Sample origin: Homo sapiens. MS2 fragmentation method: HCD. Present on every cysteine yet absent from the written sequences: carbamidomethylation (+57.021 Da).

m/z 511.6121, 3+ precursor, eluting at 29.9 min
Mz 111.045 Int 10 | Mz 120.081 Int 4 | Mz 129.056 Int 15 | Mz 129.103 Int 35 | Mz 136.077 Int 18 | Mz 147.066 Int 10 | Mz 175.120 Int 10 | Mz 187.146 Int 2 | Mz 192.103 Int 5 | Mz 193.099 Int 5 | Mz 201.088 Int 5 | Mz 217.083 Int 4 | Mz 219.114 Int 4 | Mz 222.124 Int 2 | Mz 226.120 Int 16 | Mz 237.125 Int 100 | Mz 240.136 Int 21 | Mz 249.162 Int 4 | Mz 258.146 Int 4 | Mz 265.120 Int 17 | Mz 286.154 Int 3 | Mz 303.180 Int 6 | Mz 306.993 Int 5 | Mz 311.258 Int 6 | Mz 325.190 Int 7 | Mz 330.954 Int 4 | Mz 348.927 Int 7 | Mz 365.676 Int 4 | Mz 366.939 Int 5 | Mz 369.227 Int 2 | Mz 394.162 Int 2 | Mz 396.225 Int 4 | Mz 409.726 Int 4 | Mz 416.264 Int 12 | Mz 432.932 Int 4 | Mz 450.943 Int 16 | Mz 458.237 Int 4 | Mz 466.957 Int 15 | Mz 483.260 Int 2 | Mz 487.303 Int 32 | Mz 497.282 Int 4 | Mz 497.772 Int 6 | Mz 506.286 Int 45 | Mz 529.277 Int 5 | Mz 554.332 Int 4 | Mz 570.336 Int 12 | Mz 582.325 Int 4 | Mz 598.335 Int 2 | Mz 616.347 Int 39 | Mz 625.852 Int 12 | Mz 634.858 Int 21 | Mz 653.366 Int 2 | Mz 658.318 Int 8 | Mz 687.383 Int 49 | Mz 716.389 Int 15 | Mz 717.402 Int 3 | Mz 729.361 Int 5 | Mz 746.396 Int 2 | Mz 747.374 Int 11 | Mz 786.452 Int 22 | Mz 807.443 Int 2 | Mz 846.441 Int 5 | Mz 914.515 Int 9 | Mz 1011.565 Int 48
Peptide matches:
* TYEKPQVAEALQR - 0.99
PTMs: none
Elemental formula: C67H109N19O22
Matched intensity: 74%
Bond coverage: 12 of 12
Protein match: Radial spoke head 14 homolog (RSPH14, Q9UHP6)
Location: 323-335
Protein's organism: Homo sapiens
Precursor neutral mass: 1531.814 Da
Order taken from the database: none
Peak labels:
237.13: a2
687.38: y6
1011.57: y9
506.29: y9(2+)
616.35: y5
487.30: y4
786.45: y7
634.86: y11(2+)
240.14: int. EK-H2O
136.08: imm(Y)
265.12: b2
226.12: int. PQ
716.39: y12(2+)
570.34: y10(2+)
625.85: y11-H2O(2+)
416.26: y3
747.37: b6
175.12: y1
914.52: y8
325.19: int. PQV
303.18: y2
497.77: y9-NH3(2+)
729.36: b6-H2O
846.44: b7
201.09: int. AE
497.28: y9-H2O(2+)
396.23: int. PQVA
258.15: int. EK
365.68: b6-NH3(2+)
286.15: y2-NH3
394.16: b3
598.34: y5-H2O
483.26: int. EKPQ